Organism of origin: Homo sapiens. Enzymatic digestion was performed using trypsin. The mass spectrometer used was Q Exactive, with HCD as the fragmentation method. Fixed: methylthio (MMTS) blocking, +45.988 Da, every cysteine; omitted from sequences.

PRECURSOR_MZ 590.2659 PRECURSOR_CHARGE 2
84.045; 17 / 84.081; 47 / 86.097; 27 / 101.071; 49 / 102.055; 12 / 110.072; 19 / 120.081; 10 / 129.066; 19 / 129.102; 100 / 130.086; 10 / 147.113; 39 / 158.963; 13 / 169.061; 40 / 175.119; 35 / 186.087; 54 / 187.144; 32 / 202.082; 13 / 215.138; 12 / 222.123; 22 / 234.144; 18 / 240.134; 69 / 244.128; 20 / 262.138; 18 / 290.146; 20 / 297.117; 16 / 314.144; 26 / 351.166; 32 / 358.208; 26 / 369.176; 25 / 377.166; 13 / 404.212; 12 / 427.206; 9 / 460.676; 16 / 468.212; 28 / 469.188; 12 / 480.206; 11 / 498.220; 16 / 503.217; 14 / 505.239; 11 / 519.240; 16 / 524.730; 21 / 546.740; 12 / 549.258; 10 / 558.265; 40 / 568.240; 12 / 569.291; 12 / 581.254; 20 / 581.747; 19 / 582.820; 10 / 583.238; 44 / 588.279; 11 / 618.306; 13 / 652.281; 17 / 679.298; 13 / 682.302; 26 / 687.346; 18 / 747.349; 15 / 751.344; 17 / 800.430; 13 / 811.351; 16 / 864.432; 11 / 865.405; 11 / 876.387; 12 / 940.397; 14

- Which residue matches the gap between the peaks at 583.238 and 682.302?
  A residue mass of 99.068, that of valine (V), matches the observed gap of 99.064.

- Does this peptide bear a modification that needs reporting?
  The answer is yes: cyclisation to pyroglutamate on the N-terminus and oxidation on M8.

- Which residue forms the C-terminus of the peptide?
  K (lysine).

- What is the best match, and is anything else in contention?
  (pyro)-QKEEVDSM(ox)SK
ID confidence: high, 99%
Runners-up: none

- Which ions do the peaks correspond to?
  a_1 84.045 | imm K-NH3 84.081 | imm Q 101.071 | imm E 102.055 | y_1-H2O 129.102 | y_1-NH3 130.086 | y_1 147.113 | b_2-H2O 222.123 | y_2 234.144 | b_2 240.134 | b_5-H2O^2+ 290.146 | b_3-H2O 351.166 | b_3 369.176 | y_4-CH4SO 404.212 | y_4 468.212 | b_4-H2O 480.206 | b_4 498.220 | y_5-CH4SO 519.240 | prec-CH4SO^2+ 558.265 | prec-H2O^2+ 581.254 | prec-NH3^2+ 581.747 | y_5 583.238 | y_6-CH4SO 618.306 | y_6 682.302 | y_7-CH4SO 747.349 | y_7 811.351 | y_8 940.397
Probably mixed in: GQQLVM(ox)M(ox)PNK (2+), giving b_2 186.087 | b_3 314.144 | y_3 358.208 | y_5 652.281 | y_6 751.344 | y_7 864.432